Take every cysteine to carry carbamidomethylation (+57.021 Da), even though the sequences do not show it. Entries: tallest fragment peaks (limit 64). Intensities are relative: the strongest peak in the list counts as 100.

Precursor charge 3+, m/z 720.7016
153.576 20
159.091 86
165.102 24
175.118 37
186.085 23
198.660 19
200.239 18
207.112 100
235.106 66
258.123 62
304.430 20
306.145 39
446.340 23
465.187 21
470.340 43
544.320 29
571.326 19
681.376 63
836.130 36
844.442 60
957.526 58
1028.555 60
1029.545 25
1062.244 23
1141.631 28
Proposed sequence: AYAWLGQNDLALYHANLAR
Reliability: confident
Mods: none | Chemical formula: C99H146N28O27 | Theoretical neutral mass: 2159.0912 Da | Share of listed intensity explained: 73% | Backbone bonds with an ion: 9 of 18 | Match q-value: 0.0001 | Source protein: Uncharacterized protein (NITMOv2_1002, A0A0K2G9A6) | Location: 176-194 | Taxon: Nitrospira moscoviensis | Measured neutral mass: 2159.083 Da | Residues whose order the peaks leave open: A1-Y2, W4-D9, A15-A18
Fragment annotation: 159.091 -> Imm-W, 175.118 -> y1+, 186.085 -> int(GQ), 207.112 -> a2+, 235.106 -> b2+, 258.123 -> int(AW), 306.145 -> b3+, 544.320 -> y5+, 571.326 -> y10++, 681.376 -> y6+, 844.442 -> y7+, 957.526 -> y8+, 1028.555 -> y9+, 1141.631 -> y10+

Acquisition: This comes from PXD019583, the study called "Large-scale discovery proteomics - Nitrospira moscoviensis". The analysed material came from Nitrospira moscoviensis. The sample: run type: fraction series; strain: M-1; genome: NZ_CP011801.1; material: cells; medium: NOB mineral salts medium with nitrite; setting: membrane bioreactor, steady state; extract: soluble protein fraction, high pH reversed-phase fractionated; fraction: high pH fraction 7. Enzyme used for proteolysis: trypsin. Instrument of acquisition: Q Exactive.